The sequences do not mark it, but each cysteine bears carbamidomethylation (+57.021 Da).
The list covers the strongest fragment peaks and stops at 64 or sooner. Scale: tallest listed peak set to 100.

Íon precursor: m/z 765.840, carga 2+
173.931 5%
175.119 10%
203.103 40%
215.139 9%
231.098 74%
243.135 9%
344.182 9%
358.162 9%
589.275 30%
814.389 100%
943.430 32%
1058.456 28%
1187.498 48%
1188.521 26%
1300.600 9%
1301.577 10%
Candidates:
#1 TEIEDEPQGPMER (near certain, 99%)
Modifications: none | Chemical formula: C62H99N17O26S | Source protein: Uncharacterized protein (THAPSDRAFT_2705, B8BV44) | Position in protein: 341-353 | Observed mass: 1529.665 Da
Marked peaks:
ion	m/z
y_1	175.119
y_5	589.275
y_7	814.389
y_8	943.430
y_9	1058.456
y_10	1187.498
b_2	231.098
b_3	344.182
a_2	203.103
internal-EI-CO	215.139
internal-EI	243.135
internal-IED	358.162

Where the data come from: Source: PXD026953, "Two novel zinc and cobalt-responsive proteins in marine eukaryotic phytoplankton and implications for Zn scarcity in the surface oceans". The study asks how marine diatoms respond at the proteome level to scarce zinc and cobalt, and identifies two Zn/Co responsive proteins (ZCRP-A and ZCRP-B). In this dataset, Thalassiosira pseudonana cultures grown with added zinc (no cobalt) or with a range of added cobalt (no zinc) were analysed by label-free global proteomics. Recorded for this sample: organism: Thalassiosira pseudonana; strain: CCMP1335; material: whole cells; treatment: cobalt added (no zinc); time: log phase; medium: EDTA-buffered trace metal seawater medium. The sample was digested using trypsin. Spectra were acquired on Q Exactive.